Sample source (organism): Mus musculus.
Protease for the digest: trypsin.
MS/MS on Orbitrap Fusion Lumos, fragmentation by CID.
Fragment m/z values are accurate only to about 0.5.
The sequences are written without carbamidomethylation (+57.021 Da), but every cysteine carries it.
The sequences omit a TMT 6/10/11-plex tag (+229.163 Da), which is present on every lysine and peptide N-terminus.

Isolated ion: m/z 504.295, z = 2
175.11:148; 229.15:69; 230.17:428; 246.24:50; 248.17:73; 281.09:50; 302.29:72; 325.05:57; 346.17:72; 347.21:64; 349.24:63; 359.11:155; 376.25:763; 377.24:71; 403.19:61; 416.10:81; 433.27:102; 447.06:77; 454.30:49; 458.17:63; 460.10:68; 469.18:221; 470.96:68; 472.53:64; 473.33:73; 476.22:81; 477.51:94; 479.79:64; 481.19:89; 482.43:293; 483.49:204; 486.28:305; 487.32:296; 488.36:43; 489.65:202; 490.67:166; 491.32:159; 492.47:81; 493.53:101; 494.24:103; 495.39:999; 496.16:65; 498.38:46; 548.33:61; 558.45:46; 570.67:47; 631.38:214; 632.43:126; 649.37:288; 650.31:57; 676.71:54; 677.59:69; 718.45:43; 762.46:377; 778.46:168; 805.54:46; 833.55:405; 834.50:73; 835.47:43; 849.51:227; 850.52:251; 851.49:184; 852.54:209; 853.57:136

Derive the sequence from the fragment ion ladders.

The neutral mass is 1006.575 Da for the 2+ precursor at m/z 504.295.

From the C-terminus, the y series, with water plus one proton (19.018) as its origin:
y1 175.11: +156.09 = R
y2 246.24: +71.13 = A
y3 359.11: +112.87 = L/I
y ion 631.38: +272.27 = an open gap
The last y ion falls 376.20 short of MH+, which corresponds to F with the terminal +229.16

For the b series, read from the N-terminus and start from a proton (1.007):
b1 377.24: +376.23 = F with the terminal +229.16
b3 548.33: +171.09 = a gap that fits G + N (order open)
b4 649.37: +101.04 = T
b5 762.46: +113.09 = L/I
b6 833.55: +71.09 = A
Remaining mass between the last b ion and MH+ - H2O: 156.02 = R

From these steps alone: F<gap 171.09>TLAR. Leu and Ile weigh the same, so both are written L.

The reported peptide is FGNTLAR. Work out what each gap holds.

171.09: GN, 171.064 by calculation
Total: 1006.576 Da calculated, 1006.575 Da from the precursor.

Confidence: highly likely
Identified fragments: 175.11 -> y1, 229.15 -> y2-NH3, 246.24 -> y2, 349.24 -> a1, 359.11 -> y3, 377.24 -> b1, 495.39 -> p-H2O++, 548.33 -> b3, 631.38 -> y6, 649.37 -> b4, 650.31 -> b4 M+1, 762.46 -> b5, 805.54 -> a6, 833.55 -> b6, 834.50 -> b6 M+1